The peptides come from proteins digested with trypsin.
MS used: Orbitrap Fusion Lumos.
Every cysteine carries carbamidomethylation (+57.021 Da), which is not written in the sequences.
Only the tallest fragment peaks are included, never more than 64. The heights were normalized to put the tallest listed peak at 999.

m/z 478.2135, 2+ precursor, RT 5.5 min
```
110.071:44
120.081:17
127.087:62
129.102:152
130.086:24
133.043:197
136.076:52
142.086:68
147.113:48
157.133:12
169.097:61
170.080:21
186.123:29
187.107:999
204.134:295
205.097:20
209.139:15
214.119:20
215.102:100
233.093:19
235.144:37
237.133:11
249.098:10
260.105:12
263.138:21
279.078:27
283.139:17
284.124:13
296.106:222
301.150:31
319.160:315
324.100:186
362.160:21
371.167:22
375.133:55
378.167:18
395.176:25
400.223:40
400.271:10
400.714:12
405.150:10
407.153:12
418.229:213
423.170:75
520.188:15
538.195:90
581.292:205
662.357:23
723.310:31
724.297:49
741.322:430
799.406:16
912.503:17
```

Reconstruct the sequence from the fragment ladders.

Given a precursor m/z of 478.2135 and a charge of 2+, the neutral mass equals 954.412 Da.

y-ion ladder, read starting at the C-terminus, from H2O plus a proton (19.018):
y1 147.113: +128.095 = K
y2 204.134: +57.021 = G
y3 319.160: +115.026 = D
y4 418.229: +99.069 = V
y5 581.292: +163.063 = Y
y6 741.322: +160.030 = C(+57.02)
Whole peptide (MH+) minus the last y ion: 214.10 = a gap that fits D + V (order open)

In the b series, reading runs from the N-terminus and begins at a proton (1.007):
b2 215.102: +214.095 = a gap that fits D + V (order open)
b3 375.133: +160.031 = C(+57.02)
b4 538.195: +163.062 = Y

Reading, N- to C-terminus: [214.095]CYVDGK (unresolved stretches are given as masses).

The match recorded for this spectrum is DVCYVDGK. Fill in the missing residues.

The gap of 214.095 is DV, calculated 214.095.
Its calculated mass is 954.412 Da, and the precursor gives 954.412.

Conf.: high, 99%
Peak assignments: y1-H2O+ at 129.10 | y1-NH3+ at 130.09 | immonium C(cam) at 133.04 | immonium Y at 136.08 | y1+ at 147.11 | y2-H2O+ at 186.12 | a2+ at 187.11 | y2+ at 204.13 | b2+ at 215.10 | internal-YV-CO at 235.14 | internal-VC at 260.11 | internal-YV at 263.14 | internal-CY-CO at 296.11 | y3-H2O+ at 301.15 | y3+ at 319.16 | internal-CY at 324.10 | y6-H2O++ at 362.16 | y6++ at 371.17 | b3+ at 375.13 | internal-YVD at 378.17 | y4-H2O+ at 400.22 | y4+ at 418.23 | internal-VCY at 423.17 | b4-H2O+ at 520.19 | b4+ at 538.20 | y5+ at 581.29 | y6-H2O+ at 723.31 | y6-NH3+ at 724.30 | y6+ at 741.32